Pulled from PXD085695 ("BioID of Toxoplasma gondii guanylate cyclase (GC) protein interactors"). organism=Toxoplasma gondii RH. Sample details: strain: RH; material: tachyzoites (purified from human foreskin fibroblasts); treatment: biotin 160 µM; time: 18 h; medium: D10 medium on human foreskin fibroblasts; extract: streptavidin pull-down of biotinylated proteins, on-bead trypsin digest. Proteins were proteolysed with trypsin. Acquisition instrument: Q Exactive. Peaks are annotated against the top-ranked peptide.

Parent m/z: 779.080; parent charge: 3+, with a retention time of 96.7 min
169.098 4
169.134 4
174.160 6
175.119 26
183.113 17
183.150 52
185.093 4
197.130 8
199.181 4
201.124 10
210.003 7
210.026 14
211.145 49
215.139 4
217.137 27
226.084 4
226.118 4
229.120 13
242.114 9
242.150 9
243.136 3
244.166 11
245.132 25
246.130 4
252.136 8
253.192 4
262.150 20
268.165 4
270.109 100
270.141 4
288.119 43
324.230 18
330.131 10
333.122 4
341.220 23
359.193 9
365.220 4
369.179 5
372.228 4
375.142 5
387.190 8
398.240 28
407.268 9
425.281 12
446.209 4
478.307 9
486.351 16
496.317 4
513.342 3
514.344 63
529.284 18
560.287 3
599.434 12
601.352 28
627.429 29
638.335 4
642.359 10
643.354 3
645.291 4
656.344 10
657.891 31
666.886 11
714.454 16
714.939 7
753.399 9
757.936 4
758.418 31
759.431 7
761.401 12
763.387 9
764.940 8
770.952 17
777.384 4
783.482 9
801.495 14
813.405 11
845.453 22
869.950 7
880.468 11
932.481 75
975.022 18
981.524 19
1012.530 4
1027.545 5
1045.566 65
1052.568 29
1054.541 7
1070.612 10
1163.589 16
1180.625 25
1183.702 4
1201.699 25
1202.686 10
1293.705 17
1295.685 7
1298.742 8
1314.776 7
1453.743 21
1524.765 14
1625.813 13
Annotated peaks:
244.166: y2 +PK
341.220: y3 +P
398.240: y4 +G
529.284: y5 +M
642.359: y6 +I
880.468: y8 +TH
981.524: y9 +T
1052.568: y10 +A
1180.625: y11 +Q
1293.705: y12 +I
1453.743: y13 +C[Carbamidomethyl]
1524.765: y14 +A
1625.813: y15 +T
813.405: y15(2+)
869.950: y16(2+) +L
975.022: y18(2+) +PL
288.119: b3 +GTE
387.190: b4 +V
1163.589: y11-17
638.335: y12-18(2+)
270.109: b3-18
369.179: b4-18
359.193: a4
252.136: internal GPP
324.230: internal PLL
333.122: internal TAC[Carbamidomethyl]
446.209: internal LTAC[Carbamidomethyl]
496.317: internal PLLTA
656.344: internal PLLTAC[Carbamidomethyl]
Assignment: GTEVPLLTAC[Carbamidomethyl]IQATTHIMGPPK
Confidence: 99%
Other contenders: -
Modified residues: carbamidomethylation on C10
Formula: C102H171N27O31S2
Theoretical neutral mass: 2334.2076 Da
Backbone bonds with an ion: 16 of 21
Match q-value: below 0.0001
Protein's organism: Toxoplasma gondii
Precursor neutral mass: 2334.218 Da
Residues whose order the peaks leave open: G1-E3, P5-L6, T15-H16, P21-K22